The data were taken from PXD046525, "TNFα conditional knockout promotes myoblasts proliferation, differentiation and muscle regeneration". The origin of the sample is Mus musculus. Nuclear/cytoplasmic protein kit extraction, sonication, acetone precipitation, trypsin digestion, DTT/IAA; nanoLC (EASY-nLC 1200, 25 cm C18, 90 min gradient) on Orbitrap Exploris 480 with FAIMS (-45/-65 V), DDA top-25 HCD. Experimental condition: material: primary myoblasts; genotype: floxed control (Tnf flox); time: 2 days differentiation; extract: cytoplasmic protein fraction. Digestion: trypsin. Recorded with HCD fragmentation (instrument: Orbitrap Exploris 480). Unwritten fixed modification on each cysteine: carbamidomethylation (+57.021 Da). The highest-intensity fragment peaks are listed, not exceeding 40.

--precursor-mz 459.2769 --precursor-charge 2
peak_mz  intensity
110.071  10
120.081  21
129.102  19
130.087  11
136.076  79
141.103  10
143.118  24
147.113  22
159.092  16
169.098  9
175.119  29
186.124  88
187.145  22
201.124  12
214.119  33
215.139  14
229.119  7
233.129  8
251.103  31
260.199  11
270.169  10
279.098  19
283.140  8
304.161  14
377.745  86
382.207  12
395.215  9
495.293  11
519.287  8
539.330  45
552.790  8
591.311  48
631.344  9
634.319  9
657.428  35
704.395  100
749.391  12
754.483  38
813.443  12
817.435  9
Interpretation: YPGQVILK
P(correct): 99%
Chemical formula: C44H72N10O11; Precursor error: +1.1 ppm; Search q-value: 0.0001; From protein: Junction-mediating and -regulatory protein (Jmy, Q9QXM1); Protein's organism: Mus musculus; Observed mass: 916.539 Da; Residues the ladder does not order: G3-I6
Fragment assignments:
y(1)-H2O	129.102
y(1)-NH3	130.087
Imm-Y	136.076
y(1)	147.113
a(2)	233.129
y(2)	260.199
int PGQ	283.140
y(7)^2	377.745
int PGQV	382.207
int PGQVI	495.293
y(6)	657.428
y(7)	754.483